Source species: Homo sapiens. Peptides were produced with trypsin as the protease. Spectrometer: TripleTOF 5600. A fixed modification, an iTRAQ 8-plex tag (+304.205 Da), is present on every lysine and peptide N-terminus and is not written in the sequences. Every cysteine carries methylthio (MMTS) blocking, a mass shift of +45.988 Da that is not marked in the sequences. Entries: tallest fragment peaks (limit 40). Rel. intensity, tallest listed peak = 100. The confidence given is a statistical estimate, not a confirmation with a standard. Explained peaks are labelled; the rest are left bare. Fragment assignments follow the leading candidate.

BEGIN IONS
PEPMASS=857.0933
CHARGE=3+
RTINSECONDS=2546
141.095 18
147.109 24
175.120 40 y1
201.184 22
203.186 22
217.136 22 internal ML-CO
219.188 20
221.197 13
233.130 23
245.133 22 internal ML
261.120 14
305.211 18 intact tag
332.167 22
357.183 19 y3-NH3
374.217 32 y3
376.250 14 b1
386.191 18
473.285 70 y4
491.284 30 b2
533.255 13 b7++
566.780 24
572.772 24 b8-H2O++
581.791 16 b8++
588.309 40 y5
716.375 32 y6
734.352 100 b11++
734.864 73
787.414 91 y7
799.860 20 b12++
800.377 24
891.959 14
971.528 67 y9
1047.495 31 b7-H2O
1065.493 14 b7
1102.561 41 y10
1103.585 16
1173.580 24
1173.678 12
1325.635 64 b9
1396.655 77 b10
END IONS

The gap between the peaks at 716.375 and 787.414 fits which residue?
The separation is 71.039, consistent with alanine (A) at residue mass 71.037.

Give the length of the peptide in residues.
It has 21 residues.

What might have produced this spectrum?
ADRDESSPYAAMLAAQDVAQR
How sure: 99%

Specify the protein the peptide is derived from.
Small ribosomal subunit protein uS11 (RPS14, P62263), residues 64 to 84.